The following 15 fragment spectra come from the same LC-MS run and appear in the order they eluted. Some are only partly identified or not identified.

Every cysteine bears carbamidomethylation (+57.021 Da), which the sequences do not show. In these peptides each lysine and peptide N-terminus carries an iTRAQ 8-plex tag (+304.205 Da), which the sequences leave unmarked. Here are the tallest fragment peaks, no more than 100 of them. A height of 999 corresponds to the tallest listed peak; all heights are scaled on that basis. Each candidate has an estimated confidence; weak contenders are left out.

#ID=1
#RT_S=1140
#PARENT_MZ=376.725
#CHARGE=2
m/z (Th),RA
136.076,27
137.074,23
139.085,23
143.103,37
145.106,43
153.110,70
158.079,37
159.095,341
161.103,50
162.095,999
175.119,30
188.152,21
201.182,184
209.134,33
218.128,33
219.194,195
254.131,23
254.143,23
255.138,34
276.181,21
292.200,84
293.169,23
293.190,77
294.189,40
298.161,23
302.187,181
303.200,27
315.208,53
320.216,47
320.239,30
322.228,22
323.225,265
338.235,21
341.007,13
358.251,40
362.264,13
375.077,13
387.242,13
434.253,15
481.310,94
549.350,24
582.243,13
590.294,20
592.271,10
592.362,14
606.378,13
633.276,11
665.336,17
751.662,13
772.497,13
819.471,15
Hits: unassigned

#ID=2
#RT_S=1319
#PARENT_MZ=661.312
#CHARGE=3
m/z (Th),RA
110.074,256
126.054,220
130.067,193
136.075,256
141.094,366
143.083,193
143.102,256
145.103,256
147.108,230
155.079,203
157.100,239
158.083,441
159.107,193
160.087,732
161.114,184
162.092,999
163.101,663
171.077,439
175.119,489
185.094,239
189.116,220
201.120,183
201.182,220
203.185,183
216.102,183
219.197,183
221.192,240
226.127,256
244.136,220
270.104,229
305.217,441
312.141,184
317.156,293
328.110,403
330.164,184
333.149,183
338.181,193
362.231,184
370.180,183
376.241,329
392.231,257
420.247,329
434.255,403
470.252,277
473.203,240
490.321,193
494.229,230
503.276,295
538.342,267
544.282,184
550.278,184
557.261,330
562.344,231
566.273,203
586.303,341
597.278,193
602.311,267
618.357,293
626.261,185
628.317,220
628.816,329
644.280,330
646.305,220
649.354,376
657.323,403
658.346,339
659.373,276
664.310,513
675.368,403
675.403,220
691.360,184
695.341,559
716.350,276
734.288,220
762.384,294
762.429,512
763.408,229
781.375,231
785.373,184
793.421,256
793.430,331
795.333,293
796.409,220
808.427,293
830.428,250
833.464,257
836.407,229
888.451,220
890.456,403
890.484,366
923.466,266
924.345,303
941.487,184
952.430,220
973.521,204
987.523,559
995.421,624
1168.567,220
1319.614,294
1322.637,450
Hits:
1) EDDMEAPPPPEPTPR - 0.60
2) anything else - 0.40
Assigned peaks: 995.421 is b6, 987.523 is y9, 664.310 is b3, 175.119 is y1, 434.255 is b1, 890.484 is y8, 793.421 is y7, 646.305 is b3-H2O

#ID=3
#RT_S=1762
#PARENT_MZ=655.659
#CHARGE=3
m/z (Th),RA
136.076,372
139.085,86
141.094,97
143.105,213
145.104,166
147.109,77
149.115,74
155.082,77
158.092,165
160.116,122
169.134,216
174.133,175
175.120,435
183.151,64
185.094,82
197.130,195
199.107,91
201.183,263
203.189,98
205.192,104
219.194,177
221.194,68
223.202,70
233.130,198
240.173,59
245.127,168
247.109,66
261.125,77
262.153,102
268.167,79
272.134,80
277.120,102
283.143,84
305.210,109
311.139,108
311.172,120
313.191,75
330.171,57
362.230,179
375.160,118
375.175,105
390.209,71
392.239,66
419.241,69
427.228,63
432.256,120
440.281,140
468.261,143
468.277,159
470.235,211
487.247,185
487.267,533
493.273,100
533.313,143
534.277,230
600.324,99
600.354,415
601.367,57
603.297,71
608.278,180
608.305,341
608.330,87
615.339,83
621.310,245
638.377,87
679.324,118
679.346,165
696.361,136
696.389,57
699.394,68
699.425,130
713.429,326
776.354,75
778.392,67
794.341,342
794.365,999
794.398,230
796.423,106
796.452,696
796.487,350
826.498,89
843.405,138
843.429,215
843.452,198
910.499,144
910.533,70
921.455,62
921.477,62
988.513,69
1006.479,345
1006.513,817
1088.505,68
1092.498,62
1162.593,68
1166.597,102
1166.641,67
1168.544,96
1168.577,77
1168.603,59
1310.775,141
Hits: unknown

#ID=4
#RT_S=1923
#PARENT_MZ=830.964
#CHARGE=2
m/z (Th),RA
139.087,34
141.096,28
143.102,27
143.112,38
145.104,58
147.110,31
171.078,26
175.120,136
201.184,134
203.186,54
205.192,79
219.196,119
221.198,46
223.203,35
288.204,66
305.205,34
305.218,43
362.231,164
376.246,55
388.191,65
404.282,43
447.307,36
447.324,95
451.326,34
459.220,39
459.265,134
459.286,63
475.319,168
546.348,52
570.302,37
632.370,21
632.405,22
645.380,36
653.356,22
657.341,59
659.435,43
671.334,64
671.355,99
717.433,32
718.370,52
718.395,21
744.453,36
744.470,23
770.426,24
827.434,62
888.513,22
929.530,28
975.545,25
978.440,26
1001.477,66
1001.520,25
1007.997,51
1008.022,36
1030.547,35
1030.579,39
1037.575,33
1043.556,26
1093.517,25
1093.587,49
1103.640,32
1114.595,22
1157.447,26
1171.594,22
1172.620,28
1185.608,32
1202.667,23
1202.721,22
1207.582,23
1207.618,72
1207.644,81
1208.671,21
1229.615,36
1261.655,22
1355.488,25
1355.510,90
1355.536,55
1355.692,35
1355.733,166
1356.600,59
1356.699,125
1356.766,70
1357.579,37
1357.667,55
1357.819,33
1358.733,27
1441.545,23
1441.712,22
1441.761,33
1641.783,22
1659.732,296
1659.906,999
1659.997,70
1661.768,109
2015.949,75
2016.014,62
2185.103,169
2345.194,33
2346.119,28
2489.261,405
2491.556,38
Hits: no reliable match

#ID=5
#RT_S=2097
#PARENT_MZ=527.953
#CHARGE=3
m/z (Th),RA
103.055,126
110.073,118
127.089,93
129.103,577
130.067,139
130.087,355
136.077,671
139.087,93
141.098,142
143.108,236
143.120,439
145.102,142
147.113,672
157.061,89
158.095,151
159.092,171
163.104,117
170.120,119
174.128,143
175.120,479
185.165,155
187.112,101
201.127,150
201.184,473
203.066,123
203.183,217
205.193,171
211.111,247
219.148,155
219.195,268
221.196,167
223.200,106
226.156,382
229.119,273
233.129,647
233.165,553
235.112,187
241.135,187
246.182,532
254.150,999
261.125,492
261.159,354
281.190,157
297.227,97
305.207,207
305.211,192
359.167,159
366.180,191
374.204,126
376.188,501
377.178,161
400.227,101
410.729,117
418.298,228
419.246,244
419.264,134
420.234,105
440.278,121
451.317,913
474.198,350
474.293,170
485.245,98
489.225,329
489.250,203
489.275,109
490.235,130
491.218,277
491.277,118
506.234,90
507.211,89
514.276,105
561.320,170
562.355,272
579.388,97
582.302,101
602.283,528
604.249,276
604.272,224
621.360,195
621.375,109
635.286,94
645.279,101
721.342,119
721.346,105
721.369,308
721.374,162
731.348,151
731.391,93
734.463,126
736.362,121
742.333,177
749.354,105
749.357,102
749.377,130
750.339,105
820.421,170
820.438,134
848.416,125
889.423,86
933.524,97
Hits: none found

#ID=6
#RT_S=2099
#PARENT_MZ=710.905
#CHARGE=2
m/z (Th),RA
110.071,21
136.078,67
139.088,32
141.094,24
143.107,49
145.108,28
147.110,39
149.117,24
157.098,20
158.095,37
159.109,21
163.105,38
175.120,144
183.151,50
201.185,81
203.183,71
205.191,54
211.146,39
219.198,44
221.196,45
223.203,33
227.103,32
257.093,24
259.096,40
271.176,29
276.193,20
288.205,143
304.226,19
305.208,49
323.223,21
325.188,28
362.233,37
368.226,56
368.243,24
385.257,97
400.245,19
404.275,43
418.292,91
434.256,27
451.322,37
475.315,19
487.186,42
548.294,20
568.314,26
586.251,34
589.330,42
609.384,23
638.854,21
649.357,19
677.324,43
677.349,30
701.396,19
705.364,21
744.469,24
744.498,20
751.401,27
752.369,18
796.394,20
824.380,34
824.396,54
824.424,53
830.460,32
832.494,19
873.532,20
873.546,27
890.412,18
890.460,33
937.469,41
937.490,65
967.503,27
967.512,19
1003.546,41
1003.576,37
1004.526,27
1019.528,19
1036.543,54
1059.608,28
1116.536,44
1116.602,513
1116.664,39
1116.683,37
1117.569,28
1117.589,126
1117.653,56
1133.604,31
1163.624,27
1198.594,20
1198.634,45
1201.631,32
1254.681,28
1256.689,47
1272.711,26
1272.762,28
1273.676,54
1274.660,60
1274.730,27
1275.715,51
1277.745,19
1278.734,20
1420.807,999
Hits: none found

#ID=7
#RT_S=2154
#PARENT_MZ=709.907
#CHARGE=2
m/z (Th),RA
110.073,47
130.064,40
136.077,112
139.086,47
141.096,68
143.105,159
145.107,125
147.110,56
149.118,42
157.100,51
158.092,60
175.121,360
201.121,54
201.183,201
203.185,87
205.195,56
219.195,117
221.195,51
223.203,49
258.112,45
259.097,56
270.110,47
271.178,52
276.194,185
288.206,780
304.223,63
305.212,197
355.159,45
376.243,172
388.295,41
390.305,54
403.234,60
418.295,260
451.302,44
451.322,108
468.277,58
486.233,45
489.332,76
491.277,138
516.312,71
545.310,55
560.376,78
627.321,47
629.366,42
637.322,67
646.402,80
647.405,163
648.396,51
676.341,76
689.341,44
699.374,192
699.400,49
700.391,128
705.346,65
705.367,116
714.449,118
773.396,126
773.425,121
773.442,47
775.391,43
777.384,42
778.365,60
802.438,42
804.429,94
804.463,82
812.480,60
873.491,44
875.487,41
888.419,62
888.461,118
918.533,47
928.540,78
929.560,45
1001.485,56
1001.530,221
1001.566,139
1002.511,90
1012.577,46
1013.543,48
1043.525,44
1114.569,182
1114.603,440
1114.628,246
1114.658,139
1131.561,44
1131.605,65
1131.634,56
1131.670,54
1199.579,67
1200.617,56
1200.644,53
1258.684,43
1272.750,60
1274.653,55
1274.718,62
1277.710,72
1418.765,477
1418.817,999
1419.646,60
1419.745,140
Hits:
1) ADVDVIVDLR - 0.80
2) anything else - 0.20
Assigned peaks: 1418.817 is parent, 288.206 is y2, 175.121 is y1, 305.212 is cleaved tag, 376.243 is b1, 491.277 is b2, 714.449 is y6, 705.367 is b4, 804.429 is b5, 928.540 is y8, 158.092 is y1-NH3, 403.234 is y3, 1131.634 is b8, 271.178 is y2-NH3

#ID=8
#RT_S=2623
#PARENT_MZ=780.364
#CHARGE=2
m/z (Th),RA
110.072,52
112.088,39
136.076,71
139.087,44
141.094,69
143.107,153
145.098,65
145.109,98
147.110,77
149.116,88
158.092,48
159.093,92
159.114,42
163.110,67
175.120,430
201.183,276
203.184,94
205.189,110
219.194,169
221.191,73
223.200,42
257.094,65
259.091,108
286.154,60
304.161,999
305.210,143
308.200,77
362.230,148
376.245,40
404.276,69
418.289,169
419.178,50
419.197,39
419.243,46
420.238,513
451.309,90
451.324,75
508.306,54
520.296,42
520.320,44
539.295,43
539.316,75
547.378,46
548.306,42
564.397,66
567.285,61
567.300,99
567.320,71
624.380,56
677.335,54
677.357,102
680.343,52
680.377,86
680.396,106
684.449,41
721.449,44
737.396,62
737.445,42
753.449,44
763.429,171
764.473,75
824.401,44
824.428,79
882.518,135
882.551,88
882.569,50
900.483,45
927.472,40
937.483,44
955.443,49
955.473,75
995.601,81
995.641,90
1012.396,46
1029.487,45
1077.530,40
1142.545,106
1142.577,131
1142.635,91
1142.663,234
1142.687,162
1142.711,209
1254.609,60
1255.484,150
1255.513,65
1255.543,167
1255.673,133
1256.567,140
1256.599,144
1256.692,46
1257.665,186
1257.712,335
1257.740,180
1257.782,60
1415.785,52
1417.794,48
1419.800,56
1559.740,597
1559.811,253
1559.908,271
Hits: not identified

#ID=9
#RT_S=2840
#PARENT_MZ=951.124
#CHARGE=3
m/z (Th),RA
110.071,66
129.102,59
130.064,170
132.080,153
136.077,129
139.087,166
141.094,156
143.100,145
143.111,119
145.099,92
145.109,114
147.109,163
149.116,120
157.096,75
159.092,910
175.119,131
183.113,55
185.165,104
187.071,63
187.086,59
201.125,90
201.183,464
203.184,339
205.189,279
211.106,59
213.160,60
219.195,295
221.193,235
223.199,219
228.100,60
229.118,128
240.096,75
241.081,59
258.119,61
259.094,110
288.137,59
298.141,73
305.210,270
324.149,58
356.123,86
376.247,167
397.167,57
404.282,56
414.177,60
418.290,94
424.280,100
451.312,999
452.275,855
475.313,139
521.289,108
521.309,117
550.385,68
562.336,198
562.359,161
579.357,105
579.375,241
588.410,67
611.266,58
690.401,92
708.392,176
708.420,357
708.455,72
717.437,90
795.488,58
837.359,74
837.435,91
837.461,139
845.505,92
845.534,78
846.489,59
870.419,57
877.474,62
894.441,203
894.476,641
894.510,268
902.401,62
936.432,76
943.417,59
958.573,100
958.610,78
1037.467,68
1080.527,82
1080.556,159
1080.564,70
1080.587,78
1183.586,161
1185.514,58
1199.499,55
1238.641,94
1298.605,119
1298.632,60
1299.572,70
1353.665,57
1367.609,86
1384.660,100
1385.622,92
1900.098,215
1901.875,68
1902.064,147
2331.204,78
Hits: no reliable match

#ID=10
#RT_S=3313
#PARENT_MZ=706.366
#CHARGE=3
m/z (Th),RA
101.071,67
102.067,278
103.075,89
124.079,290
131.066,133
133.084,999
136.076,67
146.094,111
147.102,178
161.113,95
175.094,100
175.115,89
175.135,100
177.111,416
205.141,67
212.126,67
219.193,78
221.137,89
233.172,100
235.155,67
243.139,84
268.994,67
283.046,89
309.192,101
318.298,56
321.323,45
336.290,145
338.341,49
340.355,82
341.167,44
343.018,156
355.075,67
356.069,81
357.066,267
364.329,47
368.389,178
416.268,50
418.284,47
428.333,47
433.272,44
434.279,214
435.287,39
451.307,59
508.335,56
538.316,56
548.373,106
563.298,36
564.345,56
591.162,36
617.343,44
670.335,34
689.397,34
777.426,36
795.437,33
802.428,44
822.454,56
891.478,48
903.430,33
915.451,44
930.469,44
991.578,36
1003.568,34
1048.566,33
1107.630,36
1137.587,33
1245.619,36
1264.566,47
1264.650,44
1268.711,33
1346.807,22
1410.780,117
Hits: no confident match

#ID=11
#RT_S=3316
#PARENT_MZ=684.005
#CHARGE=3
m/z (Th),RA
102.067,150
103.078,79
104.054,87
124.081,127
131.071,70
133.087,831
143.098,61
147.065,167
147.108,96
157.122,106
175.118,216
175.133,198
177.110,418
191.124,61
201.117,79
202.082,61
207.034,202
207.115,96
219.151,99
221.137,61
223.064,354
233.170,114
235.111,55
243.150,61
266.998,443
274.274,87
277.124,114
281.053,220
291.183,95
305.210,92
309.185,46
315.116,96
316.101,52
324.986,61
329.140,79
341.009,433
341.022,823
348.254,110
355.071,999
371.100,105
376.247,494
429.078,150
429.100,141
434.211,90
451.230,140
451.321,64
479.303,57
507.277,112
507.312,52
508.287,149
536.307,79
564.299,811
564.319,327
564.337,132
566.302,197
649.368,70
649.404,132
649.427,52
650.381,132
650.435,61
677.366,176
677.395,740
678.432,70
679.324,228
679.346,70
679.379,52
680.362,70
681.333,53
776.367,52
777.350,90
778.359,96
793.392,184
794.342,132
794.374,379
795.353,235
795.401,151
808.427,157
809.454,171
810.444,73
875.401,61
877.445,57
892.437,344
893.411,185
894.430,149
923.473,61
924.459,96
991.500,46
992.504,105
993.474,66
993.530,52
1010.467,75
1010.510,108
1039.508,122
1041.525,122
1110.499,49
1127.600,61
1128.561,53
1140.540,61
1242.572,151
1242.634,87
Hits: not identified

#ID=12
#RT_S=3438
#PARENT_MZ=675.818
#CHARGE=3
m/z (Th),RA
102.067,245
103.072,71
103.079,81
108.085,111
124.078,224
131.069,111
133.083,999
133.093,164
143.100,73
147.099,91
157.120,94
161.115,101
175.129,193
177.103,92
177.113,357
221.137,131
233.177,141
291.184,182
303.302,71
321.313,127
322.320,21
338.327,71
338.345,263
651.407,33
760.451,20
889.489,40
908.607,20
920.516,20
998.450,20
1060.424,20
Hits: none found

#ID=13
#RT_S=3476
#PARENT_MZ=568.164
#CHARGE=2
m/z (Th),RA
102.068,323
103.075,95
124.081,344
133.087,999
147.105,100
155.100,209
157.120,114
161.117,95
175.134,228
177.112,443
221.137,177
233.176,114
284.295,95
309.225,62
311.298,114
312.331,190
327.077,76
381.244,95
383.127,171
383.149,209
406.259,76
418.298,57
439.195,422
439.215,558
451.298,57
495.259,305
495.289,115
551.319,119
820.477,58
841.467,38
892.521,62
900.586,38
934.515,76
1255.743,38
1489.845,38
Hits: unidentified

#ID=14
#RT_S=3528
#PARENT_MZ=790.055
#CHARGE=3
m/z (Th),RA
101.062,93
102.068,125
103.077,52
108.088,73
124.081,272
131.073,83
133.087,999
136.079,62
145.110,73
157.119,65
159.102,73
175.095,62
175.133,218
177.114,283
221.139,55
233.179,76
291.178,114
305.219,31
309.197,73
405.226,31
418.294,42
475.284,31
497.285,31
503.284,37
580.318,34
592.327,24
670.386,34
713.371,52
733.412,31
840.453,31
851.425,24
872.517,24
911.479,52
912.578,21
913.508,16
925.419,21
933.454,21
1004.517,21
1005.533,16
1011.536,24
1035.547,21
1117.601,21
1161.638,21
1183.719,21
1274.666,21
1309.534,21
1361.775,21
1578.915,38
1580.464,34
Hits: unidentified

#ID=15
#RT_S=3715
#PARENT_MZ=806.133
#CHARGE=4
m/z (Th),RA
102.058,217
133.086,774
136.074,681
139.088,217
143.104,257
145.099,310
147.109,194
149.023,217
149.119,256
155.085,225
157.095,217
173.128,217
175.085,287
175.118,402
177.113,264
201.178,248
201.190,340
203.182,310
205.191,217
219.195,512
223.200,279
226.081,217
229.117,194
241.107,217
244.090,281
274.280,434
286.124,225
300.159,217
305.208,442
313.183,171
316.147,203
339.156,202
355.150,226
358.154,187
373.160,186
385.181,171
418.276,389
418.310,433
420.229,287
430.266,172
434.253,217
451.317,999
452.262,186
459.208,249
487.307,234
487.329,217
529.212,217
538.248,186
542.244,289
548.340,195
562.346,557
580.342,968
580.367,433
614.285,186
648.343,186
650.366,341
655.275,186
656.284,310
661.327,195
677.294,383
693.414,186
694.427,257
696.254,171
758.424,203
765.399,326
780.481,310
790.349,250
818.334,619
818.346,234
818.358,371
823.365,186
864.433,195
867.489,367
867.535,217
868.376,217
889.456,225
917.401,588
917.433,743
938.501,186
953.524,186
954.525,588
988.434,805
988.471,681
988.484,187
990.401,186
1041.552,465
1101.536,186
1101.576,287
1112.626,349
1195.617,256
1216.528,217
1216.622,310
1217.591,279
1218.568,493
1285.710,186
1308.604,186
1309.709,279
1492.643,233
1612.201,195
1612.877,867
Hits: no reliable match

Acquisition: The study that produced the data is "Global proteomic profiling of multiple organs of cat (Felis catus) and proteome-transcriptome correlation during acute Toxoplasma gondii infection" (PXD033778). The sample was prepared from Felis catus. Tissue lysed in urea/thiourea, trypsin digestion, 8-plex iTRAQ labelling, SCX into 20 fractions, nanoLC on C18, TripleTOF 5600 data-dependent acquisition. Proteins were cut into peptides with trypsin. These spectra were measured on TripleTOF 5600.